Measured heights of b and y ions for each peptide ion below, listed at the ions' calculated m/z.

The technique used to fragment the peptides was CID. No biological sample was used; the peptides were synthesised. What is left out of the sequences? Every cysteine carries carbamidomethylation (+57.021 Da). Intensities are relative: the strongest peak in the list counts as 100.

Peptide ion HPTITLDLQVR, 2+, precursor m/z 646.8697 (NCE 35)
235.12/69[b2] 274.19/12[y2] 515.33/38[y4] 578.34/94[y10²⁺] 630.36/6[y5] 778.41/19[b7]
844.49/12[y7] 891.49/31[b8] 957.57/19[y8] 1058.62/100[y9] 1155.67/12[y10]

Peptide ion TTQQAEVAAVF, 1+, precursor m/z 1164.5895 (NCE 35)
659.30/2[b6] 758.37/5[b7] 829.41/8[b8] 900.44/28[b9] 999.51/100[b10]

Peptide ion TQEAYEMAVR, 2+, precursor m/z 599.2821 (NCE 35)
175.12/3[y1] 230.11/32[b2] 274.19/6[y2] 345.22/10[y3] 359.16/15[b3] 430.19/14[b4]
476.26/17[y4] 484.73/2[y8²⁺] 548.76/4[y9²⁺] 593.26/1[b5] 605.31/17[y5] 722.30/5[b6]
768.37/44[y6] 839.41/42[y7] 853.34/4[b7] 924.38/5[b8] 968.45/100[y8] 1023.45/7[b9]

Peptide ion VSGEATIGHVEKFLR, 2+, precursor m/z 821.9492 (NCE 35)
288.20/2[y2] 373.17/2[b4] 426.71/2[b9²⁺] 435.27/7[y3] 444.21/2[b5] 464.77/1[y7²⁺]
493.28/5[y8²⁺] 545.26/2[b6] 549.82/5[y9²⁺] 563.37/21[y4] 600.35/6[y10²⁺] 635.87/33[y11²⁺]
658.34/2[b7] 678.35/1[b13²⁺] 692.41/22[y5] 700.39/6[y12²⁺] 715.36/2[b8] 728.90/27[y13²⁺]
734.89/1[b14²⁺] 772.41/25[y14²⁺] 791.48/36[y6] 852.42/13[b9] 928.54/27[y7] 951.49/10[b10]
985.56/100[y8] 1080.53/14[b11] 1098.64/27[y9] 1199.69/19[y10] 1208.63/6[b12] 1270.73/9[y11]
1355.70/2[b13] 1468.78/7[b14]

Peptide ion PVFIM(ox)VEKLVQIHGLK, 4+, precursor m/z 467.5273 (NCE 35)
197.13/7[b2] 227.64/2[y4²⁺] 317.22/4[y3] 344.20/2[b3] 345.89/1[y9³⁺] 397.75/1[y7²⁺]
421.93/1[y11³⁺] 454.28/8[y4] 457.28/3[b4] 470.94/1[y12³⁺] 508.64/10[y13³⁺] 518.34/6[y9²⁺]
536.64/12[b14³⁺] 537.31/5[b9²⁺] 557.66/100[y14³⁺] 567.36/5[y5] 574.33/3[b15³⁺] 582.86/3[y10²⁺]
586.84/1[b10²⁺] 590.68/12[y15³⁺] 604.32/2[b5] 632.39/7[y11²⁺] 650.87/3[b11²⁺] 695.42/5[y6]
703.38/1[b6] 705.91/37[y12²⁺] 707.41/10[b12²⁺] 762.45/8[y13²⁺] 794.49/2[y7] 832.43/1[b7]
835.99/1[y14²⁺]

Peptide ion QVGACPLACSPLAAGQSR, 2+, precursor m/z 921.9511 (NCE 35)
262.15/1[y2] 356.19/12[b4] 390.21/3[y3] 443.74/1[y9²⁺] 447.23/23[y4] 516.22/11[b5]
518.27/29[y5] 523.76/5[y10²⁺] 589.31/27[y6] 613.28/44[b6] 615.82/2[y12²⁺] 664.34/34[y13²⁺]
702.39/3[y7] 726.36/93[b7] 744.36/44[y14²⁺] 779.88/28[y15²⁺] 797.40/10[b8] 799.44/46[y8]
808.39/28[y16²⁺] 857.92/7[y17²⁺] 886.47/62[y9] 957.43/7[b9] 1044.46/10[b10] 1046.50/72[y10]
1117.54/59[y11] 1230.63/4[y12] 1254.60/7[b12] 1325.63/7[b13] 1327.68/100[y13] 1396.67/11[b14]
1487.71/13[y14] 1558.75/2[y15] 1581.75/1[b16] 1615.77/6[y16] 1668.78/1[b17]

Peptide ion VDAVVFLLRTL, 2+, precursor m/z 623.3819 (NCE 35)
215.10/4[b2] 233.15/29[y2] 286.14/7[b3] 385.21/17[b4] 389.25/40[y3] 484.28/21[b5]
502.33/24[y4] 507.31/62[b9²⁺] 557.83/54[b10²⁺] 573.85/1[y10²⁺] 615.42/9[y5] 631.34/4[b6]
744.43/21[b7] 762.49/36[y6] 857.51/35[b8] 861.56/25[y7] 960.62/2[y8] 1013.61/100[b9]
1031.66/2[y9] 1114.66/9[b10]

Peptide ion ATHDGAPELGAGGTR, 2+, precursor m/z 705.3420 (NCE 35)
310.15/4[b3] 380.70/5[y8²⁺] 390.21/3[y4] 425.18/9[b4] 461.25/2[y5] 464.75/2[y10²⁺]
482.20/4[b5] 518.27/9[y6] 553.24/50[b6] 619.30/36[y13²⁺] 631.35/8[y7] 669.82/4[y14²⁺]
760.39/1[y8] 779.33/4[b8] 857.45/100[y9] 892.42/5[b9] 928.48/7[y10] 949.44/1[b10]
985.51/28[y11] 1020.47/4[b11] 1100.53/19[y12]